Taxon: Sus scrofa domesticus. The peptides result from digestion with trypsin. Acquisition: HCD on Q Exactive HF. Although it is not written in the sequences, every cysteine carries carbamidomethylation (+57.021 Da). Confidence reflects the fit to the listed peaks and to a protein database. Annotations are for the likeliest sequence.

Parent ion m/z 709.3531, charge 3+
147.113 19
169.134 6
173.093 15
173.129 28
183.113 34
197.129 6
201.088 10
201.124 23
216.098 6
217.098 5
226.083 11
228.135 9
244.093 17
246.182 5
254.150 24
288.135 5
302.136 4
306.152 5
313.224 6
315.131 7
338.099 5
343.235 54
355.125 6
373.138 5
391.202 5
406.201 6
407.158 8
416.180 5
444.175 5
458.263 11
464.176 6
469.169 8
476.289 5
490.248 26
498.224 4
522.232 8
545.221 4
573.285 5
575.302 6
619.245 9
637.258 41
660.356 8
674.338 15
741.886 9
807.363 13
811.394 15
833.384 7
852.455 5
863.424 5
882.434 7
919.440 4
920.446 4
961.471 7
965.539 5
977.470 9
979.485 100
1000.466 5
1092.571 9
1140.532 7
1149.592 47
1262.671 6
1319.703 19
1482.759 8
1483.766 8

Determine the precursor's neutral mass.
The neutral mass is 2125.037 Da, from (m/z − 1.00728) × 3.

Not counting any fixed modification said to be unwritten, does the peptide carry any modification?
No reportable modification.

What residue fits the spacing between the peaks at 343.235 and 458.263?
The observed gap, 115.028, agrees with the residue mass of aspartate (D), 115.027.

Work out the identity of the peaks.
147.113 [y1 +K] | 246.182 [y2 +V] | 343.235 [y3 +P] | 458.263 [y4 +D] | 573.285 [y5 +D] | 674.338 [y6 +T] | 811.394 [y7 +H] | 406.201 [y7++] | 882.434 [y8 +A] | 979.485 [y9 +P] | 490.248 [y9++] | 1092.571 [y10 +L] | 1149.592 [y11 +G] | 575.302 [y11++] | 1262.671 [y12 +I] | 1319.703 [y13 +G] | 660.356 [y13++] | 1482.759 [y14 +Y] | 741.886 [y14++] | 863.424 [y16++ +NE] | 201.124 [b2 +VT] | 807.363 [b7] | 977.470 [b9 +GI] | 961.471 [y9-H2O] | 919.440 [y17-NH3++] | 183.113 [b2-H2O] | 254.150 [b3-H2O] | 498.224 [b5-NH3] | 173.129 [a2] | 169.134 [internal PV-CO] | 173.093 [internal TA] | 197.129 [internal PV] | 201.088 [internal AE] | 216.098 [internal EN-CO] | 226.083 [internal EN-H2O] | 228.135 [internal GIG] | 244.093 [internal EN] | 302.136 [internal TAE] | 315.131 [internal AEN] | 355.125 [internal ENE-H2O] | 373.138 [internal ENE] | 391.202 [internal YGIG] | 407.158 [internal NEY] | 416.180 [internal TAEN] | 444.175 [internal AENE] | 464.176 [internal NEYG] | 469.169 [internal HTDD] | 522.232 [internal PAHTD] | 637.258 [internal PAHTDD] | 1483.766 [y14 13C]

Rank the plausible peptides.
VTAENEYGIGLPAHTDDPVK (prob. 99%)

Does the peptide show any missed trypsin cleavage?
No site was missed.

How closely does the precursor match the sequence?
Theory gives m/z 709.3515; the error is then +2.2 ppm.

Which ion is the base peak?
m/z 979.485: y9, the last 9 residues (PAHTDDPVK), charge 1+.